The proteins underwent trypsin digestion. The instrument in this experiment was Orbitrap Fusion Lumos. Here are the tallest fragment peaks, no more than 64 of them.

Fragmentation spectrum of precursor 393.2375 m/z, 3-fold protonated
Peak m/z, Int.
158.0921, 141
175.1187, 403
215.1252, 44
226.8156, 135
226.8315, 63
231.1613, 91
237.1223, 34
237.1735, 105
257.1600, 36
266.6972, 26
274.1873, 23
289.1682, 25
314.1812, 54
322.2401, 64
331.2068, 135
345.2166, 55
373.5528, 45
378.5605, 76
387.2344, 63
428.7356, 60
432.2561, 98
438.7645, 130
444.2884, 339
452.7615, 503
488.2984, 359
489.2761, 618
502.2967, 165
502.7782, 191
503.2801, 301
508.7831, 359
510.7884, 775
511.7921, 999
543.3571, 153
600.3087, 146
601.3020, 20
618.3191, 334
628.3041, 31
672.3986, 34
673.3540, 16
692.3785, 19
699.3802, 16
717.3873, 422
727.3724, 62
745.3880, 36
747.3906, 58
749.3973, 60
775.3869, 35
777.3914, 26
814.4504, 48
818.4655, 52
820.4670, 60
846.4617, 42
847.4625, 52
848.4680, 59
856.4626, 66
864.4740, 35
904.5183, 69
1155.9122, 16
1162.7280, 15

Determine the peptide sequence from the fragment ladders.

The neutral mass calculated from the precursor m/z 393.2375 and charge 3+ is 1176.691 Da.

Beginning at water plus a proton (19.018), read the y ions from the C-terminus:
y1 175.1187: +156.1009 = R
y2 274.1873: +99.0686 = V
y3 331.2068: +57.0195 = G
y4 432.2561: +101.0493 = T
y5 489.2761: +57.0200 = G
y6 618.3191: +129.0430 = E
y7 717.3873: +99.0682 = V
Gap from the last y ion to MH+: 460.31 = R with the terminal +304.21

It matches (+304.21)-RVEGTGVR, which is 1176.690 Da by calculation.

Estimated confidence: 99%
Annotated peaks:
158.0921  y(1)-NH3
175.1187  y(1)
231.1613  b(1)²⁺
257.1600  y(2)-NH3
274.1873  y(2)
314.1812  y(3)-NH3
331.2068  y(3)
345.2166  b(3)²⁺
387.2344  precursor-H2O³⁺
432.2561  y(4)
452.7615  b(6)²⁺
489.2761  y(5)
502.2967  b(7)²⁺
543.3571  b(2)-NH3
600.3087  y(6)-H2O
618.3191  y(6)
672.3986  b(3)-NH3
699.3802  y(7)-H2O
717.3873  y(7)
904.5183  b(6)